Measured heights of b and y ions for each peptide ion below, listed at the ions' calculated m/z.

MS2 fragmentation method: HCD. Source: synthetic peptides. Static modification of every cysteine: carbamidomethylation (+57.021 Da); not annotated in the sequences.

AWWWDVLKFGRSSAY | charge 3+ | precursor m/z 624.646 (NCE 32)
1) 182.081 | 18 "y1"
2) 253.118 | 2 "y2"
3) 258.124 | 42 "b2"
4) 427.182 | 1 "y4"
5) 444.203 | 1 "b3"
6) 458.238 | 4 "y8++"
7) 514.780 | 2 "y9++"
8) 564.314 | 5 "y10++"
9) 583.283 | 1 "y5"
10) 616.816 | 1 "b9++"
11) 621.828 | 14 "y11++"
12) 640.305 | 12 "y6"
13) 714.867 | 41 "y12++"
14) 787.373 | 24 "y7"
15) 807.907 | 100 "y13++"
16) 900.946 | 3 "y14++"
17) 915.468 | 15 "y8"
18) 1028.552 | 10 "y9"
19) 1127.621 | 4 "y10"
20) 1242.648 | 9 "y11"
21) 1428.727 | 1 "y12"

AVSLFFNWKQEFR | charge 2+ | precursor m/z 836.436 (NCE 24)
1) 171.113 | 21 "b2"
2) 175.119 | 23 "y1"
3) 258.145 | 28 "b3"
4) 322.187 | 53 "y2"
5) 371.229 | 12 "b4"
6) 451.230 | 10 "y3"
7) 518.297 | 7 "b5"
8) 577.791 | 7 "y8++"
9) 579.289 | 39 "y4"
10) 651.325 | 34 "y9++"
11) 707.383 | 27 "y5"
12) 707.867 | 37 "y10++"
13) 751.383 | 100 "y11++"
14) 893.463 | 24 "y6"
15) 965.488 | 9 "b8"
16) 1007.506 | 66 "y7"
17) 1154.574 | 64 "y8"
18) 1301.643 | 41 "y9"
19) 1350.684 | 22 "b11"

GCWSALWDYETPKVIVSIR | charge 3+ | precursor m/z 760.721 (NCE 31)
1) 175.119 | 17 "y1"
2) 218.059 | 81 "b2"
3) 288.203 | 2 "y2"
4) 375.235 | 15 "y3"
5) 404.139 | 13 "b3"
6) 407.779 | 2 "y7++"
7) 456.305 | 9 "y8++"
8) 474.303 | 12 "y4"
9) 491.171 | 7 "b4"
10) 506.829 | 17 "y9++"
11) 562.208 | 4 "b5"
12) 571.351 | 2 "y10++"
13) 587.388 | 26 "y5"
14) 652.882 | 37 "y11++"
15) 675.292 | 3 "b6"
16) 686.456 | 13 "y6"
17) 710.396 | 45 "y12++"
18) 803.435 | 100 "y13++"
19) 814.551 | 4 "y7"
20) 859.977 | 60 "y14++"
21) 895.496 | 49 "y15++"
22) 911.604 | 78 "y8"
23) 939.012 | 70 "y16++"
24) 1012.651 | 33 "y9"
25) 1032.052 | 30 "y17++"
26) 1141.694 | 24 "y10"
27) 1304.757 | 17 "y11"
28) 1419.784 | 19 "y12"
29) 1605.864 | 5 "y13"

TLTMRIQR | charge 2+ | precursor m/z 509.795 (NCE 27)
1) 175.119 | 100 "y1"
2) 215.139 | 60 "b2"
3) 303.178 | 15 "y2"
4) 316.187 | 9 "b3"
5) 402.729 | 20 "y6++"
6) 416.262 | 9 "y3"
7) 459.271 | 7 "y7++"
8) 603.328 | 9 "b5"
9) 804.451 | 6 "y6"
10) 844.471 | 93 "b7"

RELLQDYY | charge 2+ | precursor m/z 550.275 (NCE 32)
1) 182.081 | 56 "y1"
2) 256.663 | 1 "b4++"
3) 286.151 | 2 "b2"
4) 320.692 | 3 "b5++"
5) 345.145 | 6 "y2"
6) 378.206 | 2 "b6++"
7) 399.235 | 12 "b3"
8) 512.319 | 23 "b4"
9) 640.378 | 17 "b5"
10) 755.405 | 100 "b6"
11) 918.468 | 23 "b7"

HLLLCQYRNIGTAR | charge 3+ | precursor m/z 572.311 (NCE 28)
1) 175.119 | 4 "y1"
2) 251.150 | 32 "b2"
3) 364.234 | 4 "b3"
4) 394.230 | 1 "y7++"
5) 404.225 | 2 "y4"
6) 475.762 | 1 "y8++"
7) 477.318 | 1 "b4"
8) 517.309 | 1 "y5"
9) 539.791 | 1 "y9++"
10) 542.790 | 1 "b8++"
11) 599.811 | 1 "b9++"
12) 619.807 | 7 "y10++"
13) 631.352 | 1 "y6"
14) 637.349 | 1 "b5"
15) 656.353 | 1 "b10++"
16) 676.349 | 19 "y11++"
17) 684.864 | 1 "b11++"
18) 732.891 | 100 "y12++"
19) 735.388 | 1 "b12++"
20) 765.408 | 1 "b6"
21) 770.906 | 1 "b13++"
22) 789.433 | 43 "y13++"

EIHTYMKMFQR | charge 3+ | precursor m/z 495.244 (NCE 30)
1) 175.119 | 12 "y1"
2) 225.627 | 2 "y3++"
3) 243.134 | 3 "b2"
4) 291.147 | 8 "y4++"
5) 303.178 | 14 "y2"
6) 355.194 | 10 "y5++"
7) 380.193 | 9 "b3"
8) 388.176 | 1 "b6++"
9) 420.715 | 8 "y6++"
10) 450.246 | 75 "y3"
11) 452.223 | 7 "b7++"
12) 481.241 | 6 "b4"
13) 502.246 | 11 "y7++"
14) 517.744 | 1 "b8++"
15) 552.770 | 40 "y8++"
16) 581.286 | 100 "y4"
17) 591.278 | 3 "b9++"
18) 621.300 | 42 "y9++"
19) 644.304 | 8 "b5"
20) 677.842 | 2 "y10++"
21) 709.381 | 26 "y5"
22) 775.344 | 6 "b6"
23) 840.422 | 13 "y6"
24) 903.439 | 1 "b7"
25) 1003.485 | 10 "y7"
26) 1104.533 | 6 "y8"

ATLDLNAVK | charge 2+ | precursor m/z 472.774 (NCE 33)
1) 147.113 | 26 "y1"
2) 173.092 | 39 "b2"
3) 246.181 | 21 "y2"
4) 317.218 | 18 "y3"
5) 386.732 | 4 "y7++"
6) 401.203 | 2 "b4"
7) 431.261 | 22 "y4"
8) 437.256 | 1 "y8++"
9) 544.345 | 39 "y5"
10) 628.330 | 2 "b6"
11) 659.372 | 100 "y6"
12) 772.456 | 58 "y7"
13) 873.504 | 5 "y8"

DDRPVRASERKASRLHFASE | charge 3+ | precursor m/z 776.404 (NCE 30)
1) 148.060 | 47 "y1"
2) 387.162 | 49 "b3"
3) 651.357 | 61 "y11++"
4) 703.341 | 43 "y6"
5) 759.395 | 100 "y13++"
6) 971.024 | 90 "y17++"
7) 1145.606 | 31 "y10"